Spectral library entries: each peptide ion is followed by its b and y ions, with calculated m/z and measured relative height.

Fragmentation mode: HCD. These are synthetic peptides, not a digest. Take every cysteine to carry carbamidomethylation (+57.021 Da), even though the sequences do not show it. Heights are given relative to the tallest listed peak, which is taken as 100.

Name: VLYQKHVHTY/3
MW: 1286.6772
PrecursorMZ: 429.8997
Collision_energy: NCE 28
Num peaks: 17
182.081 18 y1
213.160 13 b2
283.129 20 y2
328.661 2 y5++
392.709 2 y6++
420.188 15 y3
456.738 17 y7++
503.285 3 b8++
504.282 9 b4
519.256 6 y4
538.270 100 y8++
594.812 73 y9++
656.315 17 y5
769.436 5 b6
784.410 19 y6
912.469 7 y7
1075.532 1 y8

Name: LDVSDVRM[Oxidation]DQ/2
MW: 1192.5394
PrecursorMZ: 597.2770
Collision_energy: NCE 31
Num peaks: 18
147.076 11 y1
229.118 90 b2
262.103 4 y2
328.187 14 b3
409.139 2 y3
415.219 5 b4
433.687 5 y7++
483.221 10 y8++
530.246 4 b5
565.240 24 y4
664.308 45 y5
779.335 38 y6
785.415 3 b7
866.367 100 y7
932.451 2 b8
965.436 37 y8
1047.478 5 b9
1080.463 27 y9

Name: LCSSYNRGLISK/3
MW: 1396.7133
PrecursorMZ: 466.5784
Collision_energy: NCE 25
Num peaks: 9
147.113 2 y1
234.145 7 y2
274.122 11 b2
347.229 1 y3
475.775 2 y8++
519.291 7 y9++
562.807 100 y10++
642.822 73 y11++
1051.499 2 b9